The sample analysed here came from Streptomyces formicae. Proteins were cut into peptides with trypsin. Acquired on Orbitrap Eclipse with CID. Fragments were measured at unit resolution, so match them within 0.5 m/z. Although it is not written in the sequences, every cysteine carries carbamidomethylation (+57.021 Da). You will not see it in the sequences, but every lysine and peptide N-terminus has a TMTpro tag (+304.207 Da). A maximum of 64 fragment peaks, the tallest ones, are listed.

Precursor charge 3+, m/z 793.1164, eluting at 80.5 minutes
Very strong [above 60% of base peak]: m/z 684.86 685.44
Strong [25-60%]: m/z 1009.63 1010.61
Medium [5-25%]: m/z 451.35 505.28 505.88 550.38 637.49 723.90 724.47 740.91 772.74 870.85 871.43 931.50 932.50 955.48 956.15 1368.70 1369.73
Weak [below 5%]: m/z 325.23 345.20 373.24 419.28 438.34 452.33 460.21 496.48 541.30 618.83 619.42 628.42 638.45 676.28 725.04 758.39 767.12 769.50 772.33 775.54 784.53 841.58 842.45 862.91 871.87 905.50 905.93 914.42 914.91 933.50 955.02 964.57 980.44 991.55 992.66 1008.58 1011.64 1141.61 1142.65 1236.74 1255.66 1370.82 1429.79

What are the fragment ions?
419.28	b1
451.35	y1
452.33	y1 13C
505.28	y7^2
550.38	y2
628.42	b9^2
637.49	y3
638.45	y3 13C
684.86	b10^2
723.90	y11^2
784.53	y4
841.58	y5
842.45	y5 13C
931.50	b6
932.50	b6 13C
955.02	b16-H2O^2
991.55	y7-H2O
992.66	y7-H2O 13C
1009.63	y7
1010.61	y7 13C
1141.61	b8
1142.65	b8 13C
1236.74	y9
1255.66	b9
1368.70	b10
1369.73	b10 13C

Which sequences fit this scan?
NPQTGEPINIPAGFSVK
ID confidence: firm, 99%

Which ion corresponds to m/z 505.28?
The m/z 505.28 peak is y7^2, meaning the last 7 residues (PAGFSVK), charge 2+.

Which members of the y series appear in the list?
y1, y2, y3, y4, y5, y7, y9 and y11.

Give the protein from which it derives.
DNA-binding protein HU 1 (KY5_3107c, A0A291Q9G9), residues 63 to 79.

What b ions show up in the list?
b1, b6, b8, b9 and b10.